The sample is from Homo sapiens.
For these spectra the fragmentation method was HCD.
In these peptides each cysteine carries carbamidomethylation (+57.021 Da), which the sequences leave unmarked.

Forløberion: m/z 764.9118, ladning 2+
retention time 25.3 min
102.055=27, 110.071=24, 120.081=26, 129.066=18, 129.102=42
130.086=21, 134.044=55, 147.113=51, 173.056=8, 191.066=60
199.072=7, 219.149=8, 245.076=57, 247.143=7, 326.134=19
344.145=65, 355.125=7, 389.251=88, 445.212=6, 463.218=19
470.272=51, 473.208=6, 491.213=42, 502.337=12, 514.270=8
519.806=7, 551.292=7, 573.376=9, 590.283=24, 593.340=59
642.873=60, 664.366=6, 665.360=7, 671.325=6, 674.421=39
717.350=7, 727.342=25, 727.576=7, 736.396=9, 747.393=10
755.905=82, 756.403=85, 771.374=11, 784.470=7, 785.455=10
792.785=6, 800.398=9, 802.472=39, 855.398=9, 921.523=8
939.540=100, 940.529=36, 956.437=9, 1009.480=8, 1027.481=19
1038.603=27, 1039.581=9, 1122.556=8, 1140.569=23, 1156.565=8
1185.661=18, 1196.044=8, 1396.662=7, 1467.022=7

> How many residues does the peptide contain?
13 residues long.

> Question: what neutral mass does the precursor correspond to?
1527.809 Da, calculated as (m/z − 1.00728) × 2.

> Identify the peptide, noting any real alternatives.
- EDVFVHQTAIKKN (confidence 0.99)

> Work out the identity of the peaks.
ion	m/z
a1	102.055
immonium H	110.071
immonium F	120.081
internal VF-28	219.149
b2	245.076
internal VF	247.143
b3-18	326.134
b3	344.145
y3	389.251
a4	463.218
y8^2	470.272
b4-18	473.208
b4	491.213
y4	502.337
y9^2	519.806
y5	573.376
b5	590.283
y10^2	593.340
y11^2	642.873
y6	674.421
b6	727.342
precursor-18^2	755.905
precursor-17^2	756.403
y7-18	784.470
y7-17	785.455
y7	802.472
b7	855.398
y8-18	921.523
y8	939.540
b8	956.437
b9-18	1009.480
b9	1027.481
y9	1038.603
b10-18	1122.556
b10	1140.569
y10	1185.661

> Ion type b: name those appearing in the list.
b2, b3, b4, b5, b6, b7, b8, b9 and b10.